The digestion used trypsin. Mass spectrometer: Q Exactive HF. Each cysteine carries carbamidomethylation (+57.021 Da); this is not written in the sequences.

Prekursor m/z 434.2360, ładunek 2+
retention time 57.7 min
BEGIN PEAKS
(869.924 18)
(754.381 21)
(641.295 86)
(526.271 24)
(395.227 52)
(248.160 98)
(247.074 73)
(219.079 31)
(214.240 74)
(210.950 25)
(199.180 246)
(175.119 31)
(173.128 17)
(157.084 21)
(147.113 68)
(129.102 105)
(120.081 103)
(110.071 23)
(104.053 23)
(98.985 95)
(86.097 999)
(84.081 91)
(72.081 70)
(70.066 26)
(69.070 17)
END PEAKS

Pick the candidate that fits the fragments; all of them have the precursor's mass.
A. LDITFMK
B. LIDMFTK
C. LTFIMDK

Pick B, LIDMFTK. How many b and y ions match? 3 for A, 6 for B and 2 for C.

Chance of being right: 99%
Fragment assignments: [(147.11, "y_1"), (248.16, "y_2"), (395.23, "y_3"), (526.27, "y_4"), (641.30, "y_5"), (754.38, "y_6"), (129.10, "y_1-H2O"), (199.18, "a_2"), (219.08, "int DM-CO"), (247.07, "int DM"), (84.08, "K-NH3 immonium"), (86.10, "L/I immonium"), (104.05, "M immonium"), (120.08, "F immonium")]